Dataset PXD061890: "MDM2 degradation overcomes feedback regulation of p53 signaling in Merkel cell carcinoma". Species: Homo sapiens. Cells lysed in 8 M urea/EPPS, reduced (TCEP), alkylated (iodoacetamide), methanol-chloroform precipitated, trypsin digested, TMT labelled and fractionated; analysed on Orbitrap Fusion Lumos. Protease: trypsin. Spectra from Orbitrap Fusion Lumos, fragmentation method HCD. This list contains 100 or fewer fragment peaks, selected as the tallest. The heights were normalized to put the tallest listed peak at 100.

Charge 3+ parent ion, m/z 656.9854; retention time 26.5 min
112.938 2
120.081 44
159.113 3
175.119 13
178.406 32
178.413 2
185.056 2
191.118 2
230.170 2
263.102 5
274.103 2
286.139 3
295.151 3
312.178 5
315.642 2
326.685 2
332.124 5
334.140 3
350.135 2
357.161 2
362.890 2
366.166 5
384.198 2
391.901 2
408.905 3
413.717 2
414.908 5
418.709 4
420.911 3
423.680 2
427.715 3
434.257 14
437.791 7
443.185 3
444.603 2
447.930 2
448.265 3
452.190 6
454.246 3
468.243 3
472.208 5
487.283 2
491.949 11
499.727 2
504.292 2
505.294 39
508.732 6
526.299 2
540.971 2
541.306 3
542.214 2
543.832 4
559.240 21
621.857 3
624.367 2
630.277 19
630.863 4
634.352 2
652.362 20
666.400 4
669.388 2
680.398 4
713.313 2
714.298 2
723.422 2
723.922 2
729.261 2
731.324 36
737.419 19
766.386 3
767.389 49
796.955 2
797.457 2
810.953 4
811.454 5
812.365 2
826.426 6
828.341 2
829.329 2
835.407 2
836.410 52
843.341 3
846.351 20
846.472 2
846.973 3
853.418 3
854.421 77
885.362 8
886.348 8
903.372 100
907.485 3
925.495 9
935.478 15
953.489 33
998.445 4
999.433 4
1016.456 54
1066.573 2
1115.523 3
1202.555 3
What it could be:
* [TMTpro]-EAFDSVLGDTASC[Carbamidomethyl]HR: 99%
Modifications: a TMTpro tag on the N-terminus and carbamidomethylation on C13
Formula: C76[13C]7H130N22[15N]2O29S
Calculated mass: 1967.9332 Da
Precursor mass error: +0.6 ppm
Share of listed intensity explained: 80%
Backbone bonds with an ion: 14 of 14
From protein: Transmembrane protein 59 (TMEM59, Q9BXS4)
Position in protein: 36-50
Species: Homo sapiens
Precursor neutral mass: 1967.934 Da
Termini: one end was not made by the enzyme
Peak labels:
  120.081 immonium F
  175.119 y1+
  263.102 internal FD
  274.103 internal GDT
  286.139 internal LGD
  295.151 y2-NH3+
  312.178 y2+
  315.642 y5++
  332.124 internal FDS-H2O
  334.140 internal AFD
  350.135 internal FDS
  357.161 y6-H2O++
  366.166 y6++
  423.680 y7++
  434.257 b1+
  443.185 y8-H2O++
  452.190 y8++
  472.208 y3+
  487.283 b2-H2O+
  499.727 y9-H2O++
  505.294 b2+
  508.732 y9++
  542.214 y4-NH3+
  559.240 y4+
  624.367 a3+
  630.277 y5+
  634.352 b3-H2O+
  652.362 b3+
  713.313 y6-H2O+
  714.298 y6-NH3+
  731.324 y6+
  767.389 b4+
  826.426 a5+
  828.341 y7-H2O+
  829.329 y7-NH3+
  836.410 b5-H2O+
  846.351 y7+
  854.421 b5+
  885.362 y8-H2O+
  886.348 y8-NH3+
  903.372 y8+
  925.495 a6+
  935.478 b6-H2O+
  953.489 b6+
  998.445 y9-H2O+
  999.433 y9-NH3+
  1016.456 y9+
  1066.573 b7+
  1115.523 y10+
  1202.555 y11+